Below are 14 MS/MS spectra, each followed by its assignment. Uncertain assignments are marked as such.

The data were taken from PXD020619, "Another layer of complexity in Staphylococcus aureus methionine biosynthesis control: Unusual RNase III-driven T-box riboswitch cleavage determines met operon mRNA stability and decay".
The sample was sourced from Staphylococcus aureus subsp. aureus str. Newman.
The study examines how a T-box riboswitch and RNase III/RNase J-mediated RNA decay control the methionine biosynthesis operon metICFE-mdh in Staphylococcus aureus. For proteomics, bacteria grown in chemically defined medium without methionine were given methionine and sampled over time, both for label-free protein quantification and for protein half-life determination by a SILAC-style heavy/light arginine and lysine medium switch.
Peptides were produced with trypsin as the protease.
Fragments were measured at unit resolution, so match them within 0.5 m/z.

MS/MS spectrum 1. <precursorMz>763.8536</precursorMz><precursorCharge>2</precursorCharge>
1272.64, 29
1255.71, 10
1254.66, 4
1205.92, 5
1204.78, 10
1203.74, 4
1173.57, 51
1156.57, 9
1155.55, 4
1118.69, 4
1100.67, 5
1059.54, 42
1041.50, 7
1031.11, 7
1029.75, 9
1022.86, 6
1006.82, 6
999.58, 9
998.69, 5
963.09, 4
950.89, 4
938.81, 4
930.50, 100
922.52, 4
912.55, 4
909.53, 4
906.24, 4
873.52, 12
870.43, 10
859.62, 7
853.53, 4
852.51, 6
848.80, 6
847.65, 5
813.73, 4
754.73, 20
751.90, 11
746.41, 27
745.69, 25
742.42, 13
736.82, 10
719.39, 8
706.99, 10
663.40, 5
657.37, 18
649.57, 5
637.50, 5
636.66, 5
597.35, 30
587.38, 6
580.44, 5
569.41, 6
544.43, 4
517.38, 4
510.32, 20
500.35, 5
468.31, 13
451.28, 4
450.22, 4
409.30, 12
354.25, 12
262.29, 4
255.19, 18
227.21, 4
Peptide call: [Delta:H(2)C(2)]-LDVNEGDTFTFDK [55%]
Ion assignments: a_2 at 227.21 | b_2 at 255.19 | y_2 at 262.29 | b_3 at 354.25 | y_3 at 409.30 | b_4-H2O at 450.22 | b_4 at 468.31 | y_4 at 510.32 | a_5 at 569.41 | b_5-NH3 at 580.44 | y_10 2+ at 587.38 | b_5 at 597.35 | y_5 at 657.37 | precursor-H2O 2+ at 754.73 | b_8-H2O at 852.51 | b_8 at 870.43 | y_7 at 873.52 | y_8-H2O at 912.55 | y_8 at 930.50 | b_9-H2O at 999.58 | y_9-H2O at 1041.50 | y_9 at 1059.54 | b_10-H2O at 1100.67 | b_10 at 1118.69 | y_10-H2O at 1155.55 | y_10-NH3 at 1156.57 | y_10 at 1173.57 | y_11-H2O at 1254.66 | y_11 at 1272.64

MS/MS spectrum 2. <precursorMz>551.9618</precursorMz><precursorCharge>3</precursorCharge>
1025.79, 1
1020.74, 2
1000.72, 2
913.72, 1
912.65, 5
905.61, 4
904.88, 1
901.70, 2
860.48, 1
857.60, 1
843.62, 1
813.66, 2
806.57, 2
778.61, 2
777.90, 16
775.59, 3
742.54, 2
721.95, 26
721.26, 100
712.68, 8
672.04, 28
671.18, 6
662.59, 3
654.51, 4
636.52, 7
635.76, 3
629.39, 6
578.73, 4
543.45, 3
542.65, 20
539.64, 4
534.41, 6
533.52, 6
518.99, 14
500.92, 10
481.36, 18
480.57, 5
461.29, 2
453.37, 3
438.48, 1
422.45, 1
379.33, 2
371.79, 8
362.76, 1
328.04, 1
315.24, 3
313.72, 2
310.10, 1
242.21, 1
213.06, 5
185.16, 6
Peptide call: VLVADK[Label:13C(6)15N(2)]YDLSYHGR[Label:13C(6)15N(4)] [99%]
Theoretical neutral mass: 1652.8641 Da
Matched intensity: 62%
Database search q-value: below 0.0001
Organism: Staphylococcus aureus
Stretches of unproven order: K6-D8, S10-Y11, H12-R14
Ion assignments: b_2 at 213.06 | y_5 2+ at 315.24 | y_6 2+ at 371.79 | y_3 at 379.33 | y_12 3+ or b_5-NH3 at 481.36 | y_13 3+ at 518.99 | y_9 2+ at 578.73 | y_5 at 629.39 | y_10 2+ at 636.52 | y_11 2+ at 672.04 | y_12-H2O 2+ at 712.68 | y_12 2+ at 721.26 | y_13 2+ at 777.90 | b_8 at 912.65 | b_8 iso1 at 913.72

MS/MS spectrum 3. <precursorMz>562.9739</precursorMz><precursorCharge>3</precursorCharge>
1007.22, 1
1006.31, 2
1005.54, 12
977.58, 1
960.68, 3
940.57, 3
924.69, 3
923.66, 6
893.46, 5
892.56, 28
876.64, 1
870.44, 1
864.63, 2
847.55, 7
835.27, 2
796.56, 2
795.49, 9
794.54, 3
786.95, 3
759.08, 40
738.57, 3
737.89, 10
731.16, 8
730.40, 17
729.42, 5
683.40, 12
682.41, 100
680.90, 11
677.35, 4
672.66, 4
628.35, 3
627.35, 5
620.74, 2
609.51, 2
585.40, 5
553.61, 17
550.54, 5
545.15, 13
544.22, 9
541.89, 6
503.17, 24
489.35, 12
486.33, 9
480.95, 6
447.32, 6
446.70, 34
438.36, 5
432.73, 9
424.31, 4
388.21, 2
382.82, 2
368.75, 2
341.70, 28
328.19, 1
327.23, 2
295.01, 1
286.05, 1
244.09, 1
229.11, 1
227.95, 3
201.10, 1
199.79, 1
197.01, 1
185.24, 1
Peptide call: [Carbamidomethyl]-LGVNHWQIPVNQPK [70%]
Ion assignments: b_3 at 327.23 | y_6 2+ at 341.70 | b_6 2+ at 382.82 | b_4-NH3 at 424.31 | b_7 2+ at 446.70 | y_4 at 486.33 | b_8 2+ at 503.17 | y_5 at 585.40 | y_11 2+ at 680.90 | y_6 at 682.41 | y_6 iso1 at 683.40 | y_12 2+ at 730.40 | y_13 2+ at 759.08 | y_7 at 795.49 | y_7 iso1 at 796.56 | b_7 at 892.56 | b_7 iso1 at 893.46 | y_8 at 923.66 | y_8 iso1 at 924.69 | b_8 at 1005.54

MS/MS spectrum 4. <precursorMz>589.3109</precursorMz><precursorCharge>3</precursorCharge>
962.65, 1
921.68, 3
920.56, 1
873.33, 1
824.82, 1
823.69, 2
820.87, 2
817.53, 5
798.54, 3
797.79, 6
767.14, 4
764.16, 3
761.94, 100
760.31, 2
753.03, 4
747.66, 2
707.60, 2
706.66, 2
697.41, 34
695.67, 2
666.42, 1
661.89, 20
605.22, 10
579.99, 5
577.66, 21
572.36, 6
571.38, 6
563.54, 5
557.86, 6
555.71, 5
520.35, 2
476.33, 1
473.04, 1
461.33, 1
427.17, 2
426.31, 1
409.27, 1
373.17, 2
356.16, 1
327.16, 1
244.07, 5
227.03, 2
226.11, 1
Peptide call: DQEALVAYLEEVK[Label:13C(6)15N(2)]DK[Label:13C(6)15N(2)] [90%]
Theoretical neutral mass: 1764.9116 Da
Matched intensity: 64%
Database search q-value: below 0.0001
Organism: Staphylococcus aureus
Stretches of unproven order: D1-Q2, A7-K15
Ion assignments: b_2 at 244.07 | y_9 2+ at 555.71 | b_10-H2O 2+ at 557.86 | y_10 2+ at 605.22 | y_11 2+ at 661.89 | y_12 2+ at 697.41 | y_13-H2O 2+ at 753.03 | y_13 2+ at 761.94

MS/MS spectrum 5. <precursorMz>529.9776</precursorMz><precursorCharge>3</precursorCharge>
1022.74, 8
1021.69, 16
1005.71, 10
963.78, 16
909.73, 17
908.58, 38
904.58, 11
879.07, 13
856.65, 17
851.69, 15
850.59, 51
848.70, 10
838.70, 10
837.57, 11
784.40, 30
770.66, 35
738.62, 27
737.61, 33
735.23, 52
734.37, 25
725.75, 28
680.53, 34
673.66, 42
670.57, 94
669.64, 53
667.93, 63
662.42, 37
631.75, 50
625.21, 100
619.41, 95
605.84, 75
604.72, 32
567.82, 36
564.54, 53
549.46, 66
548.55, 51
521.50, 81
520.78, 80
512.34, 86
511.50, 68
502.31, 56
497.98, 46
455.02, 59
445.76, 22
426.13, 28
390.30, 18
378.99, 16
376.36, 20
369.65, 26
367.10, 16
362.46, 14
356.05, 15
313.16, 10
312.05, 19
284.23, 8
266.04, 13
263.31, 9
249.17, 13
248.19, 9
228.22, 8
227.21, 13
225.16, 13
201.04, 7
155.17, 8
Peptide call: LLDLGAPGIIVQNEK[Label:13C(6)15N(2)] [98%]
Theoretical neutral mass: 1586.9123 Da
Matched intensity: 27%
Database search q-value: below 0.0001
Stretches of unproven order: D3-L4, G8-I9, V11-N13
Ion assignments: y_1 at 155.17 | b_2 at 227.21 | y_2 at 284.23 | b_8 2+ or y_6 2+ at 369.65 | b_9 2+ or y_7 2+ at 426.13 | y_8 2+ at 455.02 | b_5 at 512.34 | y_11 2+ at 567.82 | y_5 at 625.21 | b_7 at 680.53 | b_8 or y_14 2+ at 737.61 | b_9 at 850.59 | b_9 iso1 at 851.69 | y_8 at 908.58 | y_8 iso1 at 909.73 | b_10 at 963.78 | y_9 at 1005.71

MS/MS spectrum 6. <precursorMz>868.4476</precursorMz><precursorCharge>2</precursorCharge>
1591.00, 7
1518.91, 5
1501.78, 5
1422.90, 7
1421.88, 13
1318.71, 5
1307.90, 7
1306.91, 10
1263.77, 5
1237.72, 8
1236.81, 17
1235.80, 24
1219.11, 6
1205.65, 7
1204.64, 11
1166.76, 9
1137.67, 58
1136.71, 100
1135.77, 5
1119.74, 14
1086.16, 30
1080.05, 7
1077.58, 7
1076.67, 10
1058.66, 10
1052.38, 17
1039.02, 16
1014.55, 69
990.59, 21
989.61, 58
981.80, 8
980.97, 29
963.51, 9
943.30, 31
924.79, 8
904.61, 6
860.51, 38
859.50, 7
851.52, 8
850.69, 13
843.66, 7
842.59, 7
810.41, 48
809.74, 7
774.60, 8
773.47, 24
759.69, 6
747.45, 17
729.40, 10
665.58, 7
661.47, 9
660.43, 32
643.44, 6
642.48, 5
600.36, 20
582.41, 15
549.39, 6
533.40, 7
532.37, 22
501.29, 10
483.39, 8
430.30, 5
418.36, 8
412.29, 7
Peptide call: GSAVDAVFESIQNSLAK [99%]
Theoretical neutral mass: 1734.8788 Da
Matched intensity: 65%
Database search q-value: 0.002
Organism: Staphylococcus aureus
Stretches of unproven order: G1-V4, S14-L15, A16-K17
Ion assignments: b_5-H2O at 412.29 | y_4 at 418.36 | b_5 at 430.30 | b_6-H2O at 483.39 | b_6 at 501.29 | y_5 at 532.37 | y_5 iso1 at 533.40 | b_7-H2O at 582.41 | b_7 at 600.36 | y_6-H2O at 642.48 | y_6-NH3 at 643.44 | y_6 at 660.43 | y_6 iso1 at 661.47 | b_8-H2O at 729.40 | b_8 at 747.45 | y_7 at 773.47 | y_7 iso1 at 774.60 | y_8-H2O at 842.59 | y_8-NH3 at 843.66 | y_8 at 860.51 | b_10 at 963.51 | y_9 at 989.61 | y_9 iso1 at 990.59 | b_11-H2O at 1058.66 | b_11 at 1076.67 | b_11 iso1 at 1077.58 | y_10-NH3 at 1119.74 | y_10 at 1136.71 | y_10 iso1 at 1137.67 | b_12 at 1204.64 | b_12 iso1 at 1205.65 | y_11 at 1235.80 | y_11 iso1 at 1236.81 | y_12 at 1306.91 | y_12 iso1 at 1307.90 | b_13 at 1318.71 | y_13 at 1421.88 | y_13 iso1 at 1422.90 | b_15-NH3 at 1501.78 | b_15 at 1518.91

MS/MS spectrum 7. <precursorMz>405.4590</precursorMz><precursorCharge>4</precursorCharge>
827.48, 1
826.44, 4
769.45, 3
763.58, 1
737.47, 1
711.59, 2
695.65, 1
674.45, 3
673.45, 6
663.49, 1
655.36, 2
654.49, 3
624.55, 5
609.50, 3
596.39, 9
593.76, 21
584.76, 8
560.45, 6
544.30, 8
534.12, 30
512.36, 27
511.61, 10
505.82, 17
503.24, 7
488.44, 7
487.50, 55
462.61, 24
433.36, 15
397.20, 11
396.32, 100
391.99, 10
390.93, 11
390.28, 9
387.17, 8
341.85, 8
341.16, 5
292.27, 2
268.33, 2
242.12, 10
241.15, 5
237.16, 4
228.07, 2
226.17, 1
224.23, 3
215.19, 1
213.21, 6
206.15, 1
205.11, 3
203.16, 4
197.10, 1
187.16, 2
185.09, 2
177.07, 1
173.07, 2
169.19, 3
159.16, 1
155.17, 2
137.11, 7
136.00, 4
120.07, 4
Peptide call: HVPVYVTEDMVGHK[Label:13C(6)15N(2)] [99%]
Theoretical neutral mass: 1617.8065 Da
Matched intensity: 41%
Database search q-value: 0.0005
Organism: Staphylococcus aureus
Stretches of unproven order: H1-V2, P3-V4, T7-G12, H13-K14
Ion assignments: Y immonium at 136.00 | y_1-H2O at 137.11 | b_2 at 237.16 | y_2 at 292.27 | y_10 3+ at 396.32 | b_4 at 433.36 | y_8 2+ at 462.61 | y_9 2+ at 512.36 | y_10 2+ at 593.76 | b_5 at 596.39

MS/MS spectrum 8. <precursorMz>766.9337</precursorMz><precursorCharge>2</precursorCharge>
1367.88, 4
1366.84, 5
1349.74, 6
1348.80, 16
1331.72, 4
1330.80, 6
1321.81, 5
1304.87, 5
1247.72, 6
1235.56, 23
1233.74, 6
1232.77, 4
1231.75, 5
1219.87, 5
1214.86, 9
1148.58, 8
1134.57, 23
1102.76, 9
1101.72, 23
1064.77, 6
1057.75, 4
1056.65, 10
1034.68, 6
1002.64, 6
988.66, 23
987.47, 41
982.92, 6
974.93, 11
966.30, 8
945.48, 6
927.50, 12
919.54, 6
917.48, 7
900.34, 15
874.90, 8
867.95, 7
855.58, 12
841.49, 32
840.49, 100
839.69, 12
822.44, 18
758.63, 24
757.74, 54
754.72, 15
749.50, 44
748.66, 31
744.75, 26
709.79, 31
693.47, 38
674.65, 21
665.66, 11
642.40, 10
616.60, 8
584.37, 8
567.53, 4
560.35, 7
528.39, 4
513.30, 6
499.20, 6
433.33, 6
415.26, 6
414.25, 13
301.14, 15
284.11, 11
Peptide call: WNIIR[Label:13C(6)15N(4)]PPFNVTR[Label:13C(6)15N(4)] [98%]
Theoretical neutral mass: 1531.8527 Da
Matched intensity: 40%
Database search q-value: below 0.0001
Organism: Staphylococcus aureus
Stretches of unproven order: W1-N2, I4-R5, P6-F8
Ion assignments: b_2-NH3 at 284.11 | b_2 at 301.14 | b_3 at 414.25 | y_9 2+ at 560.35 | b_5 at 693.47 | precursor-H2O 2+ at 757.74 | y_7-H2O at 822.44 | y_7 at 840.49 | y_7 iso1 at 841.49 | b_8 at 1034.68 | y_9-H2O at 1101.72 | y_9-H2O iso1 at 1102.76 | b_9 at 1148.58 | b_10 at 1247.72 | b_11-H2O at 1330.80 | b_11 at 1348.80 | b_11 iso1 at 1349.74

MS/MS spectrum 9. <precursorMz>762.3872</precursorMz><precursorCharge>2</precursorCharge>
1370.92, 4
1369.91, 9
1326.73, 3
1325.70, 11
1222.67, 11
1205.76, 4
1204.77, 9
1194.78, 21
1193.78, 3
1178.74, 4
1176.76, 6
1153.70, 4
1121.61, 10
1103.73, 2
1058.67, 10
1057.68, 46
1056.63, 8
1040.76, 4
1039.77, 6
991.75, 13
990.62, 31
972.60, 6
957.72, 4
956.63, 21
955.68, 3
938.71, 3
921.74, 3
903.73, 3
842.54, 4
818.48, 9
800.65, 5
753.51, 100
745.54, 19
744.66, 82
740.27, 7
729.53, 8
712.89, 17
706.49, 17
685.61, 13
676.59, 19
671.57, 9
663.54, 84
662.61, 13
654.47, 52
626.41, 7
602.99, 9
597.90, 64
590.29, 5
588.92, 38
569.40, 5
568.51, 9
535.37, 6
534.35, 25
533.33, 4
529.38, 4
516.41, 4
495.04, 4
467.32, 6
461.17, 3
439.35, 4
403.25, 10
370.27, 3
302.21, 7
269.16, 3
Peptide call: VVMHTNK[Label:13C(6)15N(2)]GDMTFK[Label:13C(6)15N(2)] [99%]
Theoretical neutral mass: 1522.7607 Da
Matched intensity: 75%
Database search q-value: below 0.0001
Organism: Staphylococcus aureus
Stretches of unproven order: G8-D9
Ion assignments: y_3 at 403.25 | a_4 at 439.35 | b_4 at 467.32 | y_4-H2O at 516.41 | y_9 2+ at 529.38 | y_4 at 534.35 | y_4 iso1 at 535.37 | b_5 at 568.51 | y_10-H2O 2+ at 588.92 | y_10 2+ at 597.90 | y_11-H2O 2+ or a_6 at 654.47 | y_11 2+ at 663.54 | b_12 2+ at 685.61 | y_6 at 706.49 | y_12 2+ at 712.89 | precursor-H2O 2+ at 753.51 | b_7-H2O at 800.65 | b_7 at 818.48 | y_7 at 842.54 | y_8-H2O at 938.71 | y_8 at 956.63 | y_8 iso1 at 957.72 | b_9-H2O at 972.60 | b_9 at 990.62 | b_9 iso1 at 991.75 | y_9-H2O at 1039.77 | y_9-H2O iso1 at 1040.76 | y_9 at 1057.68 | y_9 iso1 at 1058.67 | b_10-H2O at 1103.73 | b_10 at 1121.61 | y_10-H2O at 1176.76 | y_10 at 1194.78 | b_11-H2O at 1204.77 | b_11 at 1222.67 | y_11 at 1325.70 | y_11 iso1 at 1326.73 | b_12 at 1369.91 | b_12 iso1 at 1370.92

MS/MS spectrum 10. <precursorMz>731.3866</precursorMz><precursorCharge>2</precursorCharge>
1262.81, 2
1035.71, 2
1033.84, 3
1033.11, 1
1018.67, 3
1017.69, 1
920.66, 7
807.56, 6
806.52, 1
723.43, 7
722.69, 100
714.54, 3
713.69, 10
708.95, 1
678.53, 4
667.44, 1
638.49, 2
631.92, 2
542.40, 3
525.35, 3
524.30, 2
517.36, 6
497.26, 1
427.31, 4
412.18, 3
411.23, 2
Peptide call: QANDIIEK[Label:13C(6)15N(2)]DLER[Label:13C(6)15N(4)] [99%]
Theoretical neutral mass: 1460.7590 Da
Matched intensity: 75%
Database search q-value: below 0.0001
Organism: Staphylococcus aureus
Stretches of unproven order: Q1-A2, N3-D4, K8-D9, L10-R12
Ion assignments: b_4-NH3 at 412.18 | y_3 at 427.31 | y_8 2+ at 517.36 | y_10 2+ at 631.92 | b_6-NH3 at 638.49 | y_5 at 678.53 | precursor-H2O 2+ at 722.69 | y_6 at 807.56 | b_9-NH3 at 1018.67 | y_8 at 1033.84 | b_9 at 1035.71

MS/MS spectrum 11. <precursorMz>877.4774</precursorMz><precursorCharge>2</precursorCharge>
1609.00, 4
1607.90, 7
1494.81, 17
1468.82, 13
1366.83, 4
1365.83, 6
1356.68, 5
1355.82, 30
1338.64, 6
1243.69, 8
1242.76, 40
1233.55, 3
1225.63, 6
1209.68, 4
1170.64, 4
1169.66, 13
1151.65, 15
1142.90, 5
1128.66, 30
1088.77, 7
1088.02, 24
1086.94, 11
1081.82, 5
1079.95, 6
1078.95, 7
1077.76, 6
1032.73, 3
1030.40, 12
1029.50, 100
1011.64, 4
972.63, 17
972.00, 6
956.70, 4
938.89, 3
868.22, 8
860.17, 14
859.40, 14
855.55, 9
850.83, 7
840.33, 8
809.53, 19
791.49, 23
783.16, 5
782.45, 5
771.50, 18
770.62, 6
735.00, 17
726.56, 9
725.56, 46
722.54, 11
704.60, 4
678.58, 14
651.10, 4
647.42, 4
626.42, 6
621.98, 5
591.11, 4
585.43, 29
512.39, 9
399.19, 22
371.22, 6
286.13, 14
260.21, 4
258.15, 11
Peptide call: [Carbamidomethyl]-DLILNVGYSHPVEIK [75%]
Ion assignments: a_2 at 258.15 | y_2 at 260.21 | b_2 at 286.13 | b_3 at 399.19 | b_4 at 512.39 | y_5 at 585.43 | y_11 2+ at 621.98 | b_5 at 626.42 | y_12 2+ at 678.58 | y_6-H2O at 704.60 | y_6 at 722.54 | b_6 at 725.56 | b_6 iso1 at 726.56 | y_13 2+ at 735.00 | b_7 at 782.45 | y_14 2+ or y_7-H2O at 791.49 | y_7 at 809.53 | y_8 at 972.63 | y_9-H2O at 1011.64 | y_9 at 1029.50 | y_9 iso1 at 1030.40 | b_9 at 1032.73 | y_10 at 1128.66 | b_10-H2O at 1151.65 | b_10 at 1169.66 | b_10 iso1 at 1170.64 | y_11-NH3 at 1225.63 | y_11 at 1242.76 | y_11 iso1 at 1243.69 | y_12-NH3 at 1338.64 | y_12 at 1355.82 | y_12 iso1 at 1356.68 | b_12 at 1365.83 | b_12 iso1 at 1366.83 | y_13 at 1468.82 | b_13 at 1494.81 | b_14 at 1607.90 | b_14 iso1 at 1609.00

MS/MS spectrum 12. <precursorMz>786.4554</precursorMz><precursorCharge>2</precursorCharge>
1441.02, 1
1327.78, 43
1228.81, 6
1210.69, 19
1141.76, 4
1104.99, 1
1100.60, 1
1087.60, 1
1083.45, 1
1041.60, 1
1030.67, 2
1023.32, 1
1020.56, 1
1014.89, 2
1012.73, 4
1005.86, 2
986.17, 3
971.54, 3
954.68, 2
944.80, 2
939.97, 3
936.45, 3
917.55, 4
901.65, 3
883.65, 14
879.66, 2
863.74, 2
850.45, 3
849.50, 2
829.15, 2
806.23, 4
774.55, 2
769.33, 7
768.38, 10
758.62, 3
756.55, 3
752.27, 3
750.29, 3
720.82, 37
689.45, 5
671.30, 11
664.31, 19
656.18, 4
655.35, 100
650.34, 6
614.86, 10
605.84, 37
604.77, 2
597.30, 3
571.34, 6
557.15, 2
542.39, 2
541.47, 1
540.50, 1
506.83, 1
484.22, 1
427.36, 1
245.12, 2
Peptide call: [Delta:H(2)C(2)]-FRLVEIVEESVII [35%] / [Delta:H(2)C(2)]-FRIVEIVEESVII [35%]
Ion assignments, taking the likeliest candidate: b_10-H2O 2+ at 605.84 | b_10 2+ at 614.86 | b_11 2+ at 664.31 | b_5 at 671.30 | y_6 at 689.45 | b_12 2+ at 720.82 | a_6 at 756.55 | b_7 at 883.65 | y_8 at 901.65 | b_8 at 1012.73 | b_9 at 1141.76 | b_10-H2O at 1210.69 | b_10 at 1228.81 | b_11 at 1327.78

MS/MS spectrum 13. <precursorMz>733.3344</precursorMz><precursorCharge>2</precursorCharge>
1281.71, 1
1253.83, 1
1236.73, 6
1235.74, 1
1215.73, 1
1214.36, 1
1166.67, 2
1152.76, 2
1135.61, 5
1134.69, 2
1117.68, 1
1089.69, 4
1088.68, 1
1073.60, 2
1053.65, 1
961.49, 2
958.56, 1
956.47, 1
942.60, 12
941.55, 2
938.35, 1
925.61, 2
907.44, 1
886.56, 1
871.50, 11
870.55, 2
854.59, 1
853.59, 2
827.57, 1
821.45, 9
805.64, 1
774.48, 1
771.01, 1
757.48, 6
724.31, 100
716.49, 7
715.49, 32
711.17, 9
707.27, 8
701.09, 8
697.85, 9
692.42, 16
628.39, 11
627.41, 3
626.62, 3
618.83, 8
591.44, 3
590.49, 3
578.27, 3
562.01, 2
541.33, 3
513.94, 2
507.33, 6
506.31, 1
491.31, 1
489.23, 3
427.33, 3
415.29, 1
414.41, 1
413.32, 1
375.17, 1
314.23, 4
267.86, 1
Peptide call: QTFM[Oxidation]ANESNIER[Label:13C(6)15N(4)] [99%]
Theoretical neutral mass: 1464.6543 Da
Matched intensity: 60%
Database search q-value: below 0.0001
Organism: Staphylococcus aureus
Stretches of unproven order: Q1-T2, E11-R12
Ion assignments: y_2 at 314.23 | y_3 at 427.33 | b_4-NH3 at 507.33 | y_4 at 541.33 | b_5-NH3 at 578.27 | y_10 2+ at 618.83 | y_5 at 628.39 | b_6-NH3 at 692.42 | precursor-H2O 2+ at 724.31 | y_6 at 757.48 | b_7-NH3 at 821.45 | y_7 at 871.50 | y_8 at 942.60 | y_9 at 1089.69 | b_10-NH3 at 1135.61 | y_10 at 1236.73

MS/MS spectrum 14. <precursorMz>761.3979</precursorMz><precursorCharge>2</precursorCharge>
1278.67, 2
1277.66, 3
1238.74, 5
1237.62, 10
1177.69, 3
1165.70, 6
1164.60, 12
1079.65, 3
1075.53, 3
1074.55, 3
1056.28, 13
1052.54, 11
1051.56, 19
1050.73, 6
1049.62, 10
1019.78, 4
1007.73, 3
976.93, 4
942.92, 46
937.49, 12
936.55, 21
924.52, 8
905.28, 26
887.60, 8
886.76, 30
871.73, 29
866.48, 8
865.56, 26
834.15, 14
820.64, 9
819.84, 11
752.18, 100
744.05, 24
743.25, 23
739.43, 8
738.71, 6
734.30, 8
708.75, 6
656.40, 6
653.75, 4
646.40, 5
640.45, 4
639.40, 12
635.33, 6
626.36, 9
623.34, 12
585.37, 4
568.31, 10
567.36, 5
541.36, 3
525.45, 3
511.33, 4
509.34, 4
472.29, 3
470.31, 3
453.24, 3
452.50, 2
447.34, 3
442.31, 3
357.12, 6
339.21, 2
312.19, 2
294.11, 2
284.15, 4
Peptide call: KDILDAIENTNFK picked at isotope +1 [90%]
Theoretical neutral mass: 1519.7882 Da
Matched intensity: 45%
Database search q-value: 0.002
Organism: Staphylococcus aureus
Stretches of unproven order: K1-D2, I7-E8, T10-N11, F12-K13
Ion assignments: y_2 at 294.11 | b_3-H2O at 339.21 | b_3 at 357.12 | a_4 at 442.31 | b_4-NH3 at 453.24 | b_4 at 470.31 | y_4 at 509.34 | b_5-H2O at 567.36 | b_5-NH3 at 568.31 | b_5 at 585.37 | y_5 at 623.34 | b_6-NH3 or y_11 2+ at 639.40 | b_6 at 656.40 | y_6-H2O at 734.30 | precursor-H2O 2+ at 752.18 | y_7 at 865.56 | y_7 iso1 at 866.48 | y_8 at 936.55 | y_8 iso1 at 937.49 | y_9 at 1051.56 | y_9 iso1 at 1052.54 | y_10 at 1164.60 | y_10 iso1 at 1165.70 | y_11 at 1277.66 | y_11 iso1 at 1278.67